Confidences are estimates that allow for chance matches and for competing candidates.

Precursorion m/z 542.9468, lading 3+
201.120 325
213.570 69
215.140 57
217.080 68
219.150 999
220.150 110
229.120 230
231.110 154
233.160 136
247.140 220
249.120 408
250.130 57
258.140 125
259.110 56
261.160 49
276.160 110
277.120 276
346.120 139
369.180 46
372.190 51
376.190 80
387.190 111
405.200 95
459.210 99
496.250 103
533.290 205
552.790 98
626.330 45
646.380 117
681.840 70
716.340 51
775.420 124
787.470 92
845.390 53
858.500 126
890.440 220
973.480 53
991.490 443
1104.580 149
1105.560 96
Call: FVEFLTDEIKEEK
Conf.: high, 99%
Modifications: none
Molecular formula: C75H115N15O25
Calculated monoisotopic mass: 1625.8189 Da
Mass error: -0.2 ppm
Backbone bonds with an ion: 10 of 12
Source protein: Complement component 1 Q subcomponent-binding protein, mitochondrial (C1qbp, O35796)
Taxon: Rattus norvegicus
Ion assignments:
201.120 325 [?]
213.570 69 [?]
215.140 57 [int LT]
217.080 68 [int TD]
219.150 999 [a2+]
220.150 110 [?]
229.120 230 [int VE]
231.110 154 [?]
233.160 136 [?]
247.140 220 [b2+]
249.120 408 [?]
250.130 57 [?]
258.140 125 [y2-H2O+]
259.110 56 [int EF-H2O]
261.160 49 [int FL]
276.160 110 [y2+]
277.120 276 [int EF]
346.120 139 [?]
369.180 46 [?]
372.190 51 [?]
376.190 80 [b3+]
387.190 111 [y3-H2O+]
405.200 95 [y3+]
459.210 99 [int LTDE]
496.250 103 [y8++]
533.290 205 [y4+]
552.790 98 [y9++]
626.330 45 [y10++]
646.380 117 [y5+]
681.840 70 [y11-H2O++]
716.340 51 [?]
775.420 124 [y6+]
787.470 92 [?]
845.390 53 [?]
858.500 126 [?]
890.440 220 [y7+]
973.480 53 [y8-H2O+]
991.490 443 [y8+]
1104.580 149 [y9+]
1105.560 96 [?]

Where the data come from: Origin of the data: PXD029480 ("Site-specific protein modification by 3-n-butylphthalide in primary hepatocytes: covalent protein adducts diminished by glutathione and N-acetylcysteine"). The sample was prepared from Rattus norvegicus. Primary rat hepatocyte proteins digested and analysed by LC-MS/MS on a Q Exactive HF-X to identify 3-OH-NBP-modified Cys, Lys and Ser sites. Proteins were cut into peptides with trypsin. These spectra were measured on Q Exactive HF-X.